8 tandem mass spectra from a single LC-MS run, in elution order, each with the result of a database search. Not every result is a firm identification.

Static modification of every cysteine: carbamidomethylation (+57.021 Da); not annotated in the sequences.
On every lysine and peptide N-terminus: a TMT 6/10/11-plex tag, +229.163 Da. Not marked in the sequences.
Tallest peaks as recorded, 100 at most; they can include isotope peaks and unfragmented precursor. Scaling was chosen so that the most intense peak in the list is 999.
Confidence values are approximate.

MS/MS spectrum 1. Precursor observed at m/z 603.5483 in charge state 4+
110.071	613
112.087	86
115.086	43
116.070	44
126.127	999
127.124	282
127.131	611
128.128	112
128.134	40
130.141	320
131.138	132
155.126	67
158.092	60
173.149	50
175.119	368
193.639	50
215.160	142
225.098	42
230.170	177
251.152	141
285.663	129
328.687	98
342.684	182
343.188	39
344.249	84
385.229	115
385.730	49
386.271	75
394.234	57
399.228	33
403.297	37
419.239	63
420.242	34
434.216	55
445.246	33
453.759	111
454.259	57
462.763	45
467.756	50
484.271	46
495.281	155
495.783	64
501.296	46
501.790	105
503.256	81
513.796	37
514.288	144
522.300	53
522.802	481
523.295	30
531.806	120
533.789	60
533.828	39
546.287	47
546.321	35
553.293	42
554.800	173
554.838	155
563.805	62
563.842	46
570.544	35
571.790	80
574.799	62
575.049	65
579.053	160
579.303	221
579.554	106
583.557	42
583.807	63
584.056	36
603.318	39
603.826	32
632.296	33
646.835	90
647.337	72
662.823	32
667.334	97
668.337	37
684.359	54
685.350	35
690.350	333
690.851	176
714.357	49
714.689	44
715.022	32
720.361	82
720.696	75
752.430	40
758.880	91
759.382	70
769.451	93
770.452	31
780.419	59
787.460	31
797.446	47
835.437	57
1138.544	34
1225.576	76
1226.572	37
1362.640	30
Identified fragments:
y1 +R: 175.12
y4 +QAE: 503.26
y5 +E: 632.30
y6++ +K: 495.28
y9++ +STD: 646.84
y10++ +S: 690.35
y11++ +H: 758.88
b1 +R: 386.27
b1++: 193.64
b2 +D: 501.30
b2++: 251.15
y1-NH3: 158.09
b2-NH3: 484.27
b3-H3PO4++: 285.66
b4-H3PO4: 684.36
b4-H3PO4++: 342.68
b5-H3PO4: 797.45
b5-H3PO4++: 399.23
b6-H3PO4++: 467.76
b10-H3PO4++: 662.82
precursor-H3PO4++++: 579.05
imm(H): 110.07
imm(R-NH3): 112.09
cleaved tag: 230.17
tag reporter: 126.13
tag reporter: 127.12
tag reporter: 127.13
tag reporter: 128.13
tag reporter: 128.13
tag reporter: 130.14
tag reporter: 131.14
b4-H3PO4++ isotope: 343.19
y6++ isotope: 495.78
precursor-H3PO4++++ isotope: 579.30
precursor-H3PO4++++ 2nd isotope: 579.55
y9++ isotope: 647.34
y10++ isotope: 690.85
y11++ isotope: 759.38
Peptide: RDS[Phospho]NLHSSTDKEQAER
Assignment confidence: near certain, 99%
Modifications: phosphorylation on S3; Formula: C89[13C]8H162N29[15N]2O38P; Backbone bonds with an ion: 9 of 15; Source protein: MAP7 domain-containing protein 3 (MAP7D3, Q8IWC1); Taxon: Homo sapiens

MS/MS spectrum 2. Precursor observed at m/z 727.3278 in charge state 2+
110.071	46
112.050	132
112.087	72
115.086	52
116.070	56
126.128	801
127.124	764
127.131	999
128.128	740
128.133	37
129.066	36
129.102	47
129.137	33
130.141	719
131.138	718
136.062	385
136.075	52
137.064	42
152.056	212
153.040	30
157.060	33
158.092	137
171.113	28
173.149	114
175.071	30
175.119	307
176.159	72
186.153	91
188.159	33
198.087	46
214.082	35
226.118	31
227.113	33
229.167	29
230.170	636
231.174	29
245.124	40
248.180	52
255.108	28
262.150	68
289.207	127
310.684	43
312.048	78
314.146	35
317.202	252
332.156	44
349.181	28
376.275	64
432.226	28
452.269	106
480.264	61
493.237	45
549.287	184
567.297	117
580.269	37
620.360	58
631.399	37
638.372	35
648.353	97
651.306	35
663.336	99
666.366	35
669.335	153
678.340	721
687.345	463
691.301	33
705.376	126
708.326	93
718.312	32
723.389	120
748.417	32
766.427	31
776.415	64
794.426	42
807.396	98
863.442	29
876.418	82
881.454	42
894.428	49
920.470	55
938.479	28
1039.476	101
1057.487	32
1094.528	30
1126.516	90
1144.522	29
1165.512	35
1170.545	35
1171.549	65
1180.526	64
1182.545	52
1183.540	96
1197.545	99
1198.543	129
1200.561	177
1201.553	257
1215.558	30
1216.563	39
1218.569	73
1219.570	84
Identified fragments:
y1 +R: 175.12
y2 +S: 262.15
y3 +S: 349.18
y5 +GS: 493.24
y6 +S: 580.27
y7 +A: 651.31
y8 +G: 708.33
y9 +V: 807.40
b1 +S: 317.20
b2 +Y: 480.26
y1-NH3: 158.09
y2-NH3: 245.12
y3-NH3: 332.16
y8-NH3: 691.30
y10-H3PO4: 876.42
y11-H3PO4: 1039.48
b3-H3PO4: 549.29
b4-H3PO4: 648.35
b5-H3PO4: 705.38
b6-H3PO4: 776.42
b7-H3PO4: 863.44
b8-H3PO4: 920.47
b10-H3PO4: 1094.53
a1: 289.21
a2: 452.27
precursor-H3PO4++: 678.34
imm(R-NH3): 112.09
imm(Y): 136.08
cleaved tag: 230.17
tag reporter: 126.13
tag reporter: 127.12
tag reporter: 127.13
tag reporter: 128.13
tag reporter: 128.13
tag reporter: 129.14
tag reporter: 130.14
tag reporter: 131.14
cleaved tag isotope: 231.17
Peptide: SYS[Phospho]VGASGSSSR
Assignment confidence: near certain, 99%
Modifications: phosphorylation on S3; Formula: C53[13C]4H94N16[15N]O25P; Backbone bonds with an ion: 10 of 11; Source protein: Cleavage and polyadenylation specificity factor subunit 7 (CPSF7, Q8N684); Taxon: Homo sapiens

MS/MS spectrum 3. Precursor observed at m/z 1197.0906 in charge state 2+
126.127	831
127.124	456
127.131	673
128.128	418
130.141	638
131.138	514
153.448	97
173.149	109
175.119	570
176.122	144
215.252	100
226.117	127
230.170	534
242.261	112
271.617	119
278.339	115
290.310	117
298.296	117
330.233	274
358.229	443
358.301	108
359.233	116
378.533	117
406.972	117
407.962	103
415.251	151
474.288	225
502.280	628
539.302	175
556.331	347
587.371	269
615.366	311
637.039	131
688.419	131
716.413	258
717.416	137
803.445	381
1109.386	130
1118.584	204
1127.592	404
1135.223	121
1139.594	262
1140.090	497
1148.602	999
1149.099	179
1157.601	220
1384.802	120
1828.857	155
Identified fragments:
y1 +R: 175.12
y4 +PQR: 556.33
b1 +Q: 358.23
b2 +G: 415.25
b3 +S: 502.28
b4 +I: 615.37
b5 +T: 716.41
b6 +S: 803.45
y4-NH3: 539.30
a1: 330.23
a3: 474.29
a4: 587.37
a5: 688.42
internal-PQ: 226.12
cleaved tag: 230.17
tag reporter: 126.13
tag reporter: 127.12
tag reporter: 127.13
tag reporter: 128.13
tag reporter: 130.14
tag reporter: 131.14
y1 isotope: 176.12
b1 isotope: 359.23
b5 isotope: 717.42
Peptide: QGSITSPQANEQSVT[Phospho]PQRR
Assignment confidence: likely, 70%
Competing matches: QGSITSPQANEQS[Phospho]VTPQRR (long shot, 20%)
The peaks do not settle the modification site.
Source protein: Serine/arginine repetitive matrix protein 2 (SRRM2, Q9UQ35); Taxon: Homo sapiens

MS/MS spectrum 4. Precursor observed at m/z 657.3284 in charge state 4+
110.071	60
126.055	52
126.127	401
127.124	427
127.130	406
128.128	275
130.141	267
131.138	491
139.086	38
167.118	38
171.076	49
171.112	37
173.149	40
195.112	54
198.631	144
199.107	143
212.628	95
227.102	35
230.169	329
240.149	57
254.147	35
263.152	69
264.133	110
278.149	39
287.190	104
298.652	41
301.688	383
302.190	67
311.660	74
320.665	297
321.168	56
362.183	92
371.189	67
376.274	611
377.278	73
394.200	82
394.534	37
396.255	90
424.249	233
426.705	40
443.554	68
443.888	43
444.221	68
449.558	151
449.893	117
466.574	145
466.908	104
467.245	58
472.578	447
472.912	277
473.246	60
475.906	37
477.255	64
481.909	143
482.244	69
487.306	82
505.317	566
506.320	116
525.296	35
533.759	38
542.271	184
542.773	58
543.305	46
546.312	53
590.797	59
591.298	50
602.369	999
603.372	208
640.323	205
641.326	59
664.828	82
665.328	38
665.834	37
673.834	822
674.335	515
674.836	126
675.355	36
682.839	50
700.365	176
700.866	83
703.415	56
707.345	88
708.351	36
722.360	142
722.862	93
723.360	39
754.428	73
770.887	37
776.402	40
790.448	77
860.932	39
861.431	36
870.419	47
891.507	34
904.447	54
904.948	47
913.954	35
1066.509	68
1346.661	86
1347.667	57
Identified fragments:
y1 +K: 376.27
y2 +E: 505.32
y3 +P: 602.37
y3++: 301.69
y4 +T: 703.42
y5 +S: 790.45
y8++ +PPT: 543.31
b1 +G: 287.19
b2 +H: 424.25
b2++: 212.63
b3 +T: 525.30
b3++: 263.15
b4 +D: 640.32
b4++: 320.67
b5++ +T: 371.19
b6 +E: 870.42
b8++ +GR: 542.27
b9++ +P: 590.80
b9+++: 394.20
y2-H2O: 487.31
b3-H2O++: 254.15
b4-H2O++: 311.66
b5-H2O++: 362.18
b6-H2O++: 426.71
b8-NH3: 1066.51
b8-NH3++: 533.76
b11-H3PO4: 1346.66
b11-H3PO4++: 673.83
b12-H3PO4++: 722.36
b13-H3PO4++: 770.89
a2: 396.26
internal-PP-CO: 167.12
internal-PT-CO: 171.11
internal-PP: 195.11
internal-PT: 199.11
internal-PE: 227.10
internal-TEGR: 444.22
imm(H): 110.07
cleaved tag: 230.17
tag reporter: 126.13
tag reporter: 127.12
tag reporter: 127.13
tag reporter: 128.13
tag reporter: 130.14
tag reporter: 131.14
y3++ isotope: 302.19
b4++ isotope: 321.17
y1 isotope: 377.28
b9+++ isotope: 394.53
y2 isotope: 506.32
b8++ isotope: 542.77
b9++ isotope: 591.30
y3 isotope: 603.37
b4 isotope: 641.33
b11-H3PO4++ isotope: 674.34
b11-H3PO4++ 2nd isotope: 674.84
b12-H3PO4++ isotope: 722.86
b12-H3PO4++ 2nd isotope: 723.36
b11-H3PO4 isotope: 1347.67
Peptide: GHTDTEGRPPS[Phospho]PPPTSTPEK
Assignment confidence: near certain, 99%
Modifications: phosphorylation on S11; Formula: C104[13C]8H179N28[15N]2O40P; Backbone bonds with an ion: 14 of 19; Source protein: Heat shock factor protein 1 (HSF1, Q00613); Taxon: Homo sapiens

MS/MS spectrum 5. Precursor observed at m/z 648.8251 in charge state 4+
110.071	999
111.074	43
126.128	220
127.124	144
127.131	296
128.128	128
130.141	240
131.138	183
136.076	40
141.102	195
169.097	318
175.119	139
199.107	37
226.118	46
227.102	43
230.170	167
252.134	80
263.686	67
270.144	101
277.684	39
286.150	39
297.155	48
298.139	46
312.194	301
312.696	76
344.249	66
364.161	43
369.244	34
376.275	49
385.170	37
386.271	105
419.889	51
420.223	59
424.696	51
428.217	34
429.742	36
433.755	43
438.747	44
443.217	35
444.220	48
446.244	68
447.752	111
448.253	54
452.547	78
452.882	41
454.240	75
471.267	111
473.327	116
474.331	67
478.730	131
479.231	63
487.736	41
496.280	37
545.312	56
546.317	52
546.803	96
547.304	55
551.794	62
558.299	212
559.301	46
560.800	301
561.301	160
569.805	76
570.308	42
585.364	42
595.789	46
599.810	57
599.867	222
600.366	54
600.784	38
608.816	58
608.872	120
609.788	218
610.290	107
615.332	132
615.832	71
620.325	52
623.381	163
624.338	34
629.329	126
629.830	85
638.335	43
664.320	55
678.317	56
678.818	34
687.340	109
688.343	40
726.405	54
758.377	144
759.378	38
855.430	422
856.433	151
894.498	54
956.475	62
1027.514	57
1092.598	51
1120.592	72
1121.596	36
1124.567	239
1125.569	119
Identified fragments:
y1 +R: 175.12
y4 +PAQ: 471.27
y5 +S: 558.30
y6 +E: 687.34
y7 +A: 758.38
y8 +P: 855.43
y8++: 428.22
y9 +T: 956.48
y10 +A: 1027.51
y11 +P: 1124.57
b1 +R: 386.27
b3++ +PA: 277.68
b9++: 609.79
b10++ +H: 678.32
b10+++: 452.55
y2-NH3: 286.15
y4-NH3: 454.24
b4-H3PO4: 623.38
b4-H3PO4++: 312.19
b6-H2O++: 444.22
b7-H3PO4: 894.50
b7-H3PO4++: 447.75
b7-H2O++: 487.74
b8-H3PO4++: 496.28
b9-H3PO4: 1120.59
b9-H3PO4++: 560.80
b9-H2O++: 600.78
b10-H3PO4++: 629.33
internal-PA-CO: 141.10
internal-PA: 169.10
internal-TP: 199.11
internal-PE: 227.10
internal-PAT-H2O: 252.13
internal-PAT: 270.14
internal-PAQ: 297.16
internal-PAE: 298.14
internal-PEH: 364.16
internal-PAES: 385.17
imm(H): 110.07
cleaved tag: 230.17
tag reporter: 126.13
tag reporter: 127.12
tag reporter: 127.13
tag reporter: 128.13
tag reporter: 130.14
tag reporter: 131.14
imm(H) isotope: 111.07
b4-H3PO4++ isotope: 312.70
b7-H3PO4++ isotope: 448.25
b10+++ isotope: 452.88
y5 isotope: 559.30
b9-H3PO4++ isotope: 561.30
b9++ isotope: 610.29
b10-H3PO4++ isotope: 629.83
b10++ isotope: 678.82
y6 isotope: 688.34
y7 isotope: 759.38
y8 isotope: 856.43
b9-H3PO4 isotope: 1121.60
y11 isotope: 1125.57
Peptide: RPAS[Phospho]PSSPEHLPATPAESPAQR
Assignment confidence: very likely, 95%
Modifications: phosphorylation on S4; Formula: C105[13C]4H176N32[15N]O38P; Backbone bonds with an ion: 13 of 21; Source protein: Sin3 histone deacetylase corepressor complex component SDS3 (SUDS3, Q9H7L9); Taxon: Homo sapiens

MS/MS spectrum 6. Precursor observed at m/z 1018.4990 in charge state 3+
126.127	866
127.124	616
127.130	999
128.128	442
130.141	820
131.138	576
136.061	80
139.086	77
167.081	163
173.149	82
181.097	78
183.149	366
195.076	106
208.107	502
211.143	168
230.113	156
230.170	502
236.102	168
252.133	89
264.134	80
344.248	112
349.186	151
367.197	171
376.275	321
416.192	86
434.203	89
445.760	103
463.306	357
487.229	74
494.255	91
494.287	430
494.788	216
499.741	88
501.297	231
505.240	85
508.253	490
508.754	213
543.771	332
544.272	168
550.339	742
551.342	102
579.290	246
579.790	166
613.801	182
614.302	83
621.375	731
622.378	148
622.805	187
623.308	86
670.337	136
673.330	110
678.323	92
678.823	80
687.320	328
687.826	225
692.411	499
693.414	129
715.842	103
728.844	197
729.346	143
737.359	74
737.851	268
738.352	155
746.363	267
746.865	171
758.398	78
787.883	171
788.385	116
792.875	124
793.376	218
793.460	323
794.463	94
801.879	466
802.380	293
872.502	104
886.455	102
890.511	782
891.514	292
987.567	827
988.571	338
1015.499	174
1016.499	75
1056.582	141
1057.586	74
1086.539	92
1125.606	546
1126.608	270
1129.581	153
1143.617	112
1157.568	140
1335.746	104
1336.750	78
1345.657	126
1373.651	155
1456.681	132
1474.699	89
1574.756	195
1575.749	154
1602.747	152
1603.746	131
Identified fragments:
y1 +K: 376.28
y2 +S: 463.31
y3 +S: 550.34
y4 +A: 621.38
y5 +A: 692.41
y6 +T: 793.46
y7 +P: 890.51
y7++: 445.76
y8 +P: 987.57
y8++: 494.29
b2 +RD: 501.30
b5 +GEA: 758.40
b6 +Q: 886.46
b7 +E: 1015.50
b7++: 508.25
b8 +A: 1086.54
b8++: 543.77
b9 +A: 1157.57
b9++: 579.29
b10++ +S: 622.81
b11 +E: 1373.65
b11++: 687.32
b12 +T: 1474.70
b12++: 737.85
b13 +Q: 1602.75
b13++: 801.88
y7-H2O: 872.50
y9-H3PO4: 1056.58
y10-H3PO4: 1143.62
b4-NH3: 670.34
b7-NH3++: 499.74
b10-H2O++: 613.80
b11-H2O++: 678.32
b12-H2O: 1456.68
b12-H2O++: 728.84
b13-H2O++: 792.88
a9: 1129.58
a11: 1345.66
a13: 1574.76
internal-PL-CO: 183.15
internal-PL: 211.14
internal-TQ: 230.11
internal-PPTA: 367.20
cleaved tag: 230.17
tag reporter: 126.13
tag reporter: 127.12
tag reporter: 127.13
tag reporter: 128.13
tag reporter: 130.14
tag reporter: 131.14
y8++ isotope: 494.79
b7++ isotope: 508.75
b8++ isotope: 544.27
y3 isotope: 551.34
b9++ isotope: 579.79
b10-H2O++ isotope: 614.30
y4 isotope: 622.38
b10++ isotope: 623.31
b11-H2O++ isotope: 678.82
b11++ isotope: 687.83
y5 isotope: 693.41
b12-H2O++ isotope: 729.35
b12++ isotope: 738.35
b13-H2O++ isotope: 793.38
y6 isotope: 794.46
b13++ isotope: 802.38
y7 isotope: 891.51
y8 isotope: 988.57
b7 isotope: 1016.50
y9-H3PO4 isotope: 1057.59
a13 isotope: 1575.75
b13 isotope: 1603.75
Peptide: RDGEAQEAASETQPLSS[Phospho]PPTAASSK
Assignment confidence: near certain, 98%
Modifications: phosphorylation on S17; Formula: C118[13C]8H208N33[15N]2O50P; Backbone bonds with an ion: 18 of 24; Source protein: Calcineurin-binding protein cabin-1 (CABIN1, Q9Y6J0); Taxon: Homo sapiens

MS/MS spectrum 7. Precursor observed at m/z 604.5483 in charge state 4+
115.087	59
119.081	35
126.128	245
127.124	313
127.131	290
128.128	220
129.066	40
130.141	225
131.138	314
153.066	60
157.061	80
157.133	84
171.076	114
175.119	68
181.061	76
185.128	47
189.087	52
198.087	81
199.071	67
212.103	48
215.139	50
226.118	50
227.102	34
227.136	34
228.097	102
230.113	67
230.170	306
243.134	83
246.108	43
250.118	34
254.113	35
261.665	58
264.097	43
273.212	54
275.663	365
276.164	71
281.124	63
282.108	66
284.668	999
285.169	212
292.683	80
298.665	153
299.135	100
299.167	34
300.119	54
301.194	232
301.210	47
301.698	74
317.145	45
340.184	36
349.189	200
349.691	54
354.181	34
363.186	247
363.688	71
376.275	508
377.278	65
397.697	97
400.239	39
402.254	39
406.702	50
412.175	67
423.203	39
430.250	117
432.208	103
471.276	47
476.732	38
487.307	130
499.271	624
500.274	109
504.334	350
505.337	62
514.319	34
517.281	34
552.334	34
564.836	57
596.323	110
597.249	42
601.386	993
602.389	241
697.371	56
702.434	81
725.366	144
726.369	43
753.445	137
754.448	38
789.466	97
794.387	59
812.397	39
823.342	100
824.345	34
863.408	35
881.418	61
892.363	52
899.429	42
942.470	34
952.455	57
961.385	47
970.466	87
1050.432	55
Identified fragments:
y1 +K: 376.28
y2 +Q: 504.33
y3 +P: 601.39
y3++: 301.19
y4 +T: 702.43
y5 +S: 789.47
b1 +A: 301.21
b2 +E: 430.25
b3 +S[Phospho]: 597.25
b5 +PE: 823.34
y2-NH3: 487.31
y3-NH3++: 292.68
b3-H3PO4: 499.27
b4-H3PO4: 596.32
b5-H3PO4: 725.37
b6-H3PO4: 812.40
b6-H2O: 892.36
b7-H3PO4: 899.43
b8-H3PO4: 970.47
b8-H2O: 1050.43
a1: 273.21
a2: 402.25
internal-AI-CO: 157.13
internal-ST-H2O: 171.08
internal-AI: 185.13
internal-ST: 189.09
internal-TQ-H2O: 212.10
internal-IE-CO: 215.14
internal-PQ: 226.12
internal-PE: 227.10
internal-SSA-H2O: 228.10
internal-TQ: 230.11
internal-IE: 243.13
internal-SSA: 246.11
internal-STQ-H2O: 299.14
internal-STQ: 317.15
cleaved tag: 230.17
tag reporter: 126.13
tag reporter: 127.12
tag reporter: 127.13
tag reporter: 128.13
tag reporter: 130.14
tag reporter: 131.14
y3++ isotope: 301.70
y1 isotope: 377.28
b3-H3PO4 isotope: 500.27
y2 isotope: 505.34
y3 isotope: 602.39
b5-H3PO4 isotope: 726.37
b5 isotope: 824.35
Peptide: AES[Phospho]PESSAIESTQSTPQK
Assignment confidence: near certain, 99%
Modifications: phosphorylation on S3; Formula: C92[13C]8H166N23[15N]2O41P; Backbone bonds with an ion: 9 of 17; Source protein: Sister chromatid cohesion protein PDS5 homolog B (PDS5B, Q9NTI5); Taxon: Homo sapiens

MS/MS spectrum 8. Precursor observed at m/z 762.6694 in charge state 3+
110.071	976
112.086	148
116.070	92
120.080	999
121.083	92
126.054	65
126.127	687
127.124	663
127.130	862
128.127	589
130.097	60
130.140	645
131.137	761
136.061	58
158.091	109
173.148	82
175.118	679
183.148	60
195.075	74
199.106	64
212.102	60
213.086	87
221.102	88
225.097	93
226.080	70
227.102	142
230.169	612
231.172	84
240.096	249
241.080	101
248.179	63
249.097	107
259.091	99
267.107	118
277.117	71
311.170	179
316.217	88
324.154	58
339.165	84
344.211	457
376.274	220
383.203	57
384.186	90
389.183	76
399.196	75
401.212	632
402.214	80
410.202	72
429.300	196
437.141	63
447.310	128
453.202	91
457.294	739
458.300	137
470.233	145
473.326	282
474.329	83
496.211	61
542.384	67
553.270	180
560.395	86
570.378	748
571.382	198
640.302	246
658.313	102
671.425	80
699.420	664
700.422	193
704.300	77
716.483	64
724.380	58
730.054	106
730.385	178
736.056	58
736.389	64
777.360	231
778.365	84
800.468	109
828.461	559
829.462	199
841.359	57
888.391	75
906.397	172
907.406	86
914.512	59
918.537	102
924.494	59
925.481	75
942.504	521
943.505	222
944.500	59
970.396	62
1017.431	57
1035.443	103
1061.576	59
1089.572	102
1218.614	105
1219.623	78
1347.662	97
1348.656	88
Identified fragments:
y1 +R: 175.12
y3 +PE: 401.21
b1 +N: 344.21
b2 +L: 457.29
b3 +L: 570.38
b4 +E: 699.42
b5 +E: 828.46
b6 +N: 942.50
b7 +F: 1089.57
b8 +E: 1218.61
b9 +E: 1347.66
y1-NH3: 158.09
y3-H2O: 383.20
y3-NH3: 384.19
y4-H3PO4: 470.23
y6-H3PO4: 704.30
y7-H3PO4: 841.36
y8-H3PO4: 970.40
b6-H2O: 924.49
b6-NH3: 925.48
a1: 316.22
a2: 429.30
a3: 542.38
a4: 671.43
a5: 800.47
a6: 914.51
a7: 1061.58
internal-PE-CO: 199.11
internal-HS: 225.10
internal-PE: 227.10
internal-EE-H2O: 241.08
internal-EH-H2O: 249.10
internal-EE: 259.09
internal-EH: 267.11
internal-FE: 277.12
imm(H): 110.07
imm(R-NH3): 112.09
imm(F): 120.08
cleaved tag: 230.17
tag reporter: 126.13
tag reporter: 127.12
tag reporter: 127.13
tag reporter: 128.13
tag reporter: 130.14
tag reporter: 131.14
imm(F) isotope: 121.08
cleaved tag isotope: 231.17
y3 isotope: 402.21
b2 isotope: 458.30
b3 isotope: 571.38
b4 isotope: 700.42
b5 isotope: 829.46
b6 isotope: 943.51
b8 isotope: 1219.62
b9 isotope: 1348.66
Peptide: NLLEENFEEHSM[Oxidation]S[Phospho]PER
Assignment confidence: very likely, 95%
Modifications: oxidation on M12 and phosphorylation on S13; Formula: C90[13C]4H146N24[15N]O37PS; Backbone bonds with an ion: 11 of 15; Source protein: Breast cancer type 1 susceptibility protein (BRCA1, P38398); Taxon: Homo sapiens

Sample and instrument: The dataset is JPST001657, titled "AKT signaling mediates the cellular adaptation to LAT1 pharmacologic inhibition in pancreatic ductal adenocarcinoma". The sample was taken from Homo sapiens. The sample was digested using trypsin. Spectra from Q Exactive.